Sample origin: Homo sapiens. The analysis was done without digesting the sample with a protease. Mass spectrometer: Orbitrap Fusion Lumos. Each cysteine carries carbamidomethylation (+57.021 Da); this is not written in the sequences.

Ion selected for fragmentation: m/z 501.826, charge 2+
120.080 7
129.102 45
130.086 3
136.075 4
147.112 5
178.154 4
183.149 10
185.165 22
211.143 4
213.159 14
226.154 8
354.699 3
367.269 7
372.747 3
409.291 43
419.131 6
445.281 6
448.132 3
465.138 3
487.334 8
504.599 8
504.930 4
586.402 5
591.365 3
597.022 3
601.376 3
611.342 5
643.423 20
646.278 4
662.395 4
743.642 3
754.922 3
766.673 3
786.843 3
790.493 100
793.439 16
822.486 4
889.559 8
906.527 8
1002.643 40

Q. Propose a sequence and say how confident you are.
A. IVFGVALRK
Match confidence: secure, 99%
Other possibilities: none in contention

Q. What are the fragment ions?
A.
| m/z | ion |
|---|---|
| 790.493 | y7 |
| 129.102 | y1-18 |
| 1002.643 | p |
| 185.165 | a2 |
| 643.423 | y6 |
| 213.159 | b2 |
| 487.334 | y4 |
| 889.559 | y8 |
| 120.080 | Imm-F |
| 445.281 | y8^2+ |
| 586.402 | y5 |
| 147.112 | y1 |
| 130.086 | y1-17 |

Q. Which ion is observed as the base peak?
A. It is y7 at m/z 790.493: the last 7 residues (FGVALRK), charge 1+.

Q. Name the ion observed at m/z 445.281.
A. The peak at m/z 445.281 is assigned to y8^2+, which represents the last 8 residues (VFGVALRK), charge 2+.

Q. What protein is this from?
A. Neutral amino acid transporter B(0) (SLC1A5, Q15758), residues 239 to 247.